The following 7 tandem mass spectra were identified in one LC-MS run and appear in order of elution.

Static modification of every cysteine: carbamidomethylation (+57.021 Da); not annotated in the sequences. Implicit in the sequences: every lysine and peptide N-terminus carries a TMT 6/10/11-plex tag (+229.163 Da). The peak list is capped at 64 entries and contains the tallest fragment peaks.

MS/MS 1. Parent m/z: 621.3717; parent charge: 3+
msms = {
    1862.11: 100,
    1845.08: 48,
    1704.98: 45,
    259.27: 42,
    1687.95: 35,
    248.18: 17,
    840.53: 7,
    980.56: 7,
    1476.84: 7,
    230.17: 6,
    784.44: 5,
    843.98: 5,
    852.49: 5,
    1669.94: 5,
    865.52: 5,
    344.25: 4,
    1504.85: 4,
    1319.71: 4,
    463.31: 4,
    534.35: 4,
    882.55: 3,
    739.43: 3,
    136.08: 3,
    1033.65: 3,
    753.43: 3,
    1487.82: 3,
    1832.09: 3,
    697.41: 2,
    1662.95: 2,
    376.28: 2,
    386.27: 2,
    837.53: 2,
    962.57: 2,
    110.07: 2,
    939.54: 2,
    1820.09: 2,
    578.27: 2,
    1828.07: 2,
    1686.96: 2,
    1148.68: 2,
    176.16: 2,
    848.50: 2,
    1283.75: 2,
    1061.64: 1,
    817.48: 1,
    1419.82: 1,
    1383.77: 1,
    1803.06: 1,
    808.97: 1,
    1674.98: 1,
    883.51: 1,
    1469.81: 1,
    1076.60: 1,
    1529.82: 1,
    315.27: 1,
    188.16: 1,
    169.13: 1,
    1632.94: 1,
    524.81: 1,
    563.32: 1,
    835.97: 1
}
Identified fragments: 136.08 is Imm-Y, 230.17 is cleaved tag, 376.28 is y(1), 386.27 is b(1), 463.31 is y(2), 534.35 is y(3), 697.41 is y(4), 784.44 is y(5), 865.52 is b(6)-NH3, 882.55 is b(6), 883.51 is y(6), 962.57 is b(7)-NH3, 980.56 is y(7), 1061.64 is b(8)-NH3, 1148.68 is b(9)-NH3, 1419.82 is y(11), 1469.81 is b(12)-NH3, 1476.84 is y(12), 1862.11 is p
Rank 1: RGPVSRPVSYASK
Probability: 90%
Bonds covered: 9 of 12
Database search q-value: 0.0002

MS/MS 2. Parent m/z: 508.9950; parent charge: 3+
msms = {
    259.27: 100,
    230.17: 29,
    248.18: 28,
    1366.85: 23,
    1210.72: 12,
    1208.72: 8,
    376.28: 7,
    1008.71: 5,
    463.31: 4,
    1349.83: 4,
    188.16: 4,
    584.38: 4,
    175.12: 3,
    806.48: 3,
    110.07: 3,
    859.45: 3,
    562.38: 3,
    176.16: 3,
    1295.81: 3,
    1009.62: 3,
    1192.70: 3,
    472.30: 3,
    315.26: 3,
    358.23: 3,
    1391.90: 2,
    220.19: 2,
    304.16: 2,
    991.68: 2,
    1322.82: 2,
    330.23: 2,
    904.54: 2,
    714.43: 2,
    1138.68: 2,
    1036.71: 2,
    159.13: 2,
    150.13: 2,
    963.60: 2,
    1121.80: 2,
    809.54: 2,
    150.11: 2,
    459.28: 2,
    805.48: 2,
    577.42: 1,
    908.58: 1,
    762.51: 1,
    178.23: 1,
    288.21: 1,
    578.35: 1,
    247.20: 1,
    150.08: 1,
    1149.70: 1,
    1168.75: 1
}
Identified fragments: 230.17 is cleaved tag, 330.23 is a(1), 358.23 is b(1), 376.28 is y(1), 459.28 is b(2), 463.31 is y(2), 562.38 is y(3), 578.35 is a(3), 584.38 is y(6)²⁺, 963.60 is b(4), 1149.70 is b(6)
Rank 1: QTFKVSK
Probability: 90%
Bonds covered: 5 of 6
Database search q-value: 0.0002

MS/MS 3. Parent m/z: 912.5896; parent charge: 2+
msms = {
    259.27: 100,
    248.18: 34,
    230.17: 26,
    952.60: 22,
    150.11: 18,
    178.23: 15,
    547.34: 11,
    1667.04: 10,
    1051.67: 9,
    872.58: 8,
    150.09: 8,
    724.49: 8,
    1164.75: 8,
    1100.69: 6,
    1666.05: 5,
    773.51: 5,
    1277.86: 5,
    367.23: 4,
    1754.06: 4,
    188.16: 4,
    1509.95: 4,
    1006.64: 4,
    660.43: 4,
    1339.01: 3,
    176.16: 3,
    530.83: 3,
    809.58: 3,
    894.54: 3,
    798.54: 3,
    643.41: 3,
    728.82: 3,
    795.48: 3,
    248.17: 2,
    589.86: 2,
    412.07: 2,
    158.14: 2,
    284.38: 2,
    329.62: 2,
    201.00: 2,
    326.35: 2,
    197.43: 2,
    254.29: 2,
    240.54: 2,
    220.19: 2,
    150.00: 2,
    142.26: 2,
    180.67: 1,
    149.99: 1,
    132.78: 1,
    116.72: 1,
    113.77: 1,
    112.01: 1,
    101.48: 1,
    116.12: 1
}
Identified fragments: 230.17 is cleaved tag, 367.23 is b(1), 547.34 is y(4), 643.41 is y(5)-NH3, 660.43 is y(5), 724.49 is b(2), 773.51 is y(6), 809.58 is a(3), 872.58 is y(7), 952.60 is b(4), 1051.67 is b(5), 1100.69 is y(9), 1164.75 is b(6)
Rank 1: HKIDVLLGGGK
Probability: 99%
Bonds covered: 6 of 10
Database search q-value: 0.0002

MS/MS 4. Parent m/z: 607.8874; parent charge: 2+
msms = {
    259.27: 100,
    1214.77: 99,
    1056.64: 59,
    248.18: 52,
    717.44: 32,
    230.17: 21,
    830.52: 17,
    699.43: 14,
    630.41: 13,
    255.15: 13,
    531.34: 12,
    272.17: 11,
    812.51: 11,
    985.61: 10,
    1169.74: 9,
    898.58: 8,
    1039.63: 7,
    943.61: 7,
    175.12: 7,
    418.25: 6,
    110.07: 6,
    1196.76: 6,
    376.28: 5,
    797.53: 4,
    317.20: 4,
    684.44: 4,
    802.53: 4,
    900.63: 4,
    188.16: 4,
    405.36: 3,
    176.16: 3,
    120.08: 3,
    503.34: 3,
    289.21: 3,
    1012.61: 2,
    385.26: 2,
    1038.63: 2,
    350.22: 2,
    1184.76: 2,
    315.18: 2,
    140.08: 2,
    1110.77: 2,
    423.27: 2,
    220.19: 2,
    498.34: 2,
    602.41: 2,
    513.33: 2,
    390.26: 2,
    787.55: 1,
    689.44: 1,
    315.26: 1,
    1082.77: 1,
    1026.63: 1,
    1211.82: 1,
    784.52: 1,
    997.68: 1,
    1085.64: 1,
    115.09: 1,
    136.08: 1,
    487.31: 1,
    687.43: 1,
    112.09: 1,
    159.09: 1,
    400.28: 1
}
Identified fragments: 112.09 is Imm-R-NH3, 175.12 is y(1), 230.17 is cleaved tag, 255.15 is y(2)-NH3, 272.17 is y(2), 289.21 is a(1), 317.20 is b(1), 385.26 is y(3), 390.26 is a(2), 418.25 is b(2), 498.34 is y(4), 503.34 is a(3), 513.33 is b(3)-H2O, 531.34 is b(3), 602.41 is a(4), 630.41 is b(4), 684.44 is y(6), 689.44 is a(5), 699.43 is b(5)-H2O, 717.44 is b(5), 797.53 is y(7), 802.53 is a(6), 812.51 is b(6)-H2O, 830.52 is b(6), 898.58 is y(8), 943.61 is b(7), 1214.77 is p
Rank 1: STLVSLIPR
Probability: 99%
Bonds covered: 8 of 8
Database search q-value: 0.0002

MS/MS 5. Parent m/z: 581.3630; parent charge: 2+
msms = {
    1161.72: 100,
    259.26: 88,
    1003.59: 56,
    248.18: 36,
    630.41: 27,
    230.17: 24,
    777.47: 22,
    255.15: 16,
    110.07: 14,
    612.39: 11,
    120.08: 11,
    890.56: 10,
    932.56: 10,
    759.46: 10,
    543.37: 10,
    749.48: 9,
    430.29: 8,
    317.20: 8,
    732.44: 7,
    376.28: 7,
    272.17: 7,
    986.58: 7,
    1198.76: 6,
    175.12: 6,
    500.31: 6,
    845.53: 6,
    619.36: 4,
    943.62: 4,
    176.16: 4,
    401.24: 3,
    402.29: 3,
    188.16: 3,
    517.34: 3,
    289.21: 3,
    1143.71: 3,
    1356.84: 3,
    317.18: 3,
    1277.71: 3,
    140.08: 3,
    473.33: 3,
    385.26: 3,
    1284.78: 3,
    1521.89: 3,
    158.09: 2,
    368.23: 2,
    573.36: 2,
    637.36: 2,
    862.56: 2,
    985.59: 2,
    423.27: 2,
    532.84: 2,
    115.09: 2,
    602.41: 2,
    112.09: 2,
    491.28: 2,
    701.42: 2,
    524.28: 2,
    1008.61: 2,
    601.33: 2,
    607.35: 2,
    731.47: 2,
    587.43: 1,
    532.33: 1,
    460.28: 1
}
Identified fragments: 112.09 is Imm-R-NH3, 120.08 is Imm-F, 158.09 is y(1)-NH3, 175.12 is y(1), 230.17 is cleaved tag, 255.15 is y(2)-NH3, 272.17 is y(2), 289.21 is a(1), 317.20 is b(1), 368.23 is y(3)-NH3, 385.26 is y(3), 402.29 is a(2), 423.27 is y(7)²⁺, 430.29 is b(2), 532.33 is y(4), 543.37 is b(3), 602.41 is a(4), 612.39 is b(4)-H2O, 619.36 is y(5), 630.41 is b(4), 732.44 is y(6), 749.48 is a(5), 759.46 is b(5)-H2O, 777.47 is b(5), 845.53 is y(7), 862.56 is a(6), 890.56 is b(6), 1161.72 is p
Rank 1: SILSFLPR
Probability: 99%
Bonds covered: 7 of 7
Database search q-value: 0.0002

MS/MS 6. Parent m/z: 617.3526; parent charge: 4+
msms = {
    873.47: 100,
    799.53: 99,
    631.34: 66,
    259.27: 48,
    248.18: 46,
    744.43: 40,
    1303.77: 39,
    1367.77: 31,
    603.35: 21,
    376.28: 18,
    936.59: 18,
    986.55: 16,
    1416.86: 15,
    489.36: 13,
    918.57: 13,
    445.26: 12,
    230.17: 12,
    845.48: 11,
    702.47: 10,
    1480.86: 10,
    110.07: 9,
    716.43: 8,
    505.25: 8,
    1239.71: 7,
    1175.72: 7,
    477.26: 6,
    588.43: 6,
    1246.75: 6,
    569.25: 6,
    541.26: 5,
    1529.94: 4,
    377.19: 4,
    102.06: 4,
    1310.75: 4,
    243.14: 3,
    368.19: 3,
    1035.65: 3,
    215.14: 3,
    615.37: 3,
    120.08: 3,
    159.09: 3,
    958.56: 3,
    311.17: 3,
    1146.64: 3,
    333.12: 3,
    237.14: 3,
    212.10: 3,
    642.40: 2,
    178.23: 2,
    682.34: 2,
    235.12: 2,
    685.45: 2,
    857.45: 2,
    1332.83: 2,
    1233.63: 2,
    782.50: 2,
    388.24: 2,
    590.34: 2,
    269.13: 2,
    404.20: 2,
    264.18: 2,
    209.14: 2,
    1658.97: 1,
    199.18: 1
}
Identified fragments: 102.06 is Imm-E, 110.07 is Imm-H, 159.09 is Imm-W, 209.14 is int(VH-CO), 212.10 is int(PN), 215.14 is int(IE-CO), 230.17 is cleaved tag, 235.12 is int(HP), 237.14 is int(VH), 243.14 is int(IE), 311.17 is int(PNV), 333.12 is int(GAGM(+15.99)), 376.28 is y(1), 388.24 is b(2), 445.26 is b(3), 489.36 is y(2), 588.43 is y(3), 603.35 is a(4), 631.34 is b(4), 685.45 is y(4)-NH3, 702.47 is y(4), 716.43 is a(5), 744.43 is b(5), 782.50 is y(5)-NH3, 799.53 is y(5), 845.48 is a(6), 873.47 is b(6), 936.59 is y(6), 958.56 is a(7), 986.55 is b(7), 1035.65 is y(7), 1175.72 is y(9)-CH4SO, 1239.71 is y(9), 1246.75 is y(10)-CH4SO, 1303.77 is y(11)-CH4SO, 1310.75 is y(10), 1367.77 is y(11), 1416.86 is y(12)-CH4SO, 1480.86 is y(12), 1529.94 is y(13)-CH4SO
Rank 1: GTGWIEILGAGM(+15.99)VHPNVLK
Probability: 99%
Bonds covered: 16 of 18
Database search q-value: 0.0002

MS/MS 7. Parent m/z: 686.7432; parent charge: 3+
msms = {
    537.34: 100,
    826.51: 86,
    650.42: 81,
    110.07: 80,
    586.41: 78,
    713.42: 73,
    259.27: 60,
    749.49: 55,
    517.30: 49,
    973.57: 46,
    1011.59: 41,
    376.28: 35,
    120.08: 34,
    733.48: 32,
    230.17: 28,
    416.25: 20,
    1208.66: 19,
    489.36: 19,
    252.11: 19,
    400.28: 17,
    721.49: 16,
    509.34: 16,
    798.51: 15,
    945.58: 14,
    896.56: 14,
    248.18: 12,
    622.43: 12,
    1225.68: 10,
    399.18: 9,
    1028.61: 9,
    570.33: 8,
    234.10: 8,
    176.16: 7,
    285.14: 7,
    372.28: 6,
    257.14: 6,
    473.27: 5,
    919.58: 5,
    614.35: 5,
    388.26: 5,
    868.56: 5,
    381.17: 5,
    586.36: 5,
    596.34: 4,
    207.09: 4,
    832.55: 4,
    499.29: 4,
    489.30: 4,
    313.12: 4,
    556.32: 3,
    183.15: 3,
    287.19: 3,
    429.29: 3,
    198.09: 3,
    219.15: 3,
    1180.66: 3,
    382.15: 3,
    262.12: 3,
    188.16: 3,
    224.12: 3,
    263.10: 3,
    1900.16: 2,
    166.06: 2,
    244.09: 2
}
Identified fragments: 110.07 is Imm-H, 120.08 is Imm-F, 230.17 is cleaved tag, 244.09 is int(DQ), 263.10 is int(FD), 287.19 is b(1), 372.28 is a(2), 376.28 is y(1), 400.28 is b(2), 489.36 is y(2), 509.34 is a(3), 537.34 is b(3), 570.33 is b(8)²⁺, 586.41 is y(3), 622.43 is a(4), 650.42 is b(4), 721.49 is a(5), 733.48 is y(4), 749.49 is b(5), 832.55 is y(5), 868.56 is a(6), 896.56 is b(6), 919.58 is y(6), 1011.59 is b(7), 1208.66 is b(9)-H2O
Rank 1: GIHLVFDQSVFPLK
Probability: 99%
Bonds covered: 13 of 13
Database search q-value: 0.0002

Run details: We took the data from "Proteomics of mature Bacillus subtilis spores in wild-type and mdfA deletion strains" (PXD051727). The sample under study is from Bacillus subtilis PY79. Spores lysed in 8 M urea, reduced with TCEP, alkylated with chloroacetamide, digested with LysC and trypsin, C18 desalted, TMT10plex labelled, high-pH reversed-phase fractionated into 8 fractions; nano-UPLC C18 with Orbitrap Fusion Lumos HCD data-dependent acquisition. Experimental condition: strain: PY79; material: mature spores; extract: high pH reversed-phase peptide fraction; fraction: 8. Protease for the digest: trypsin.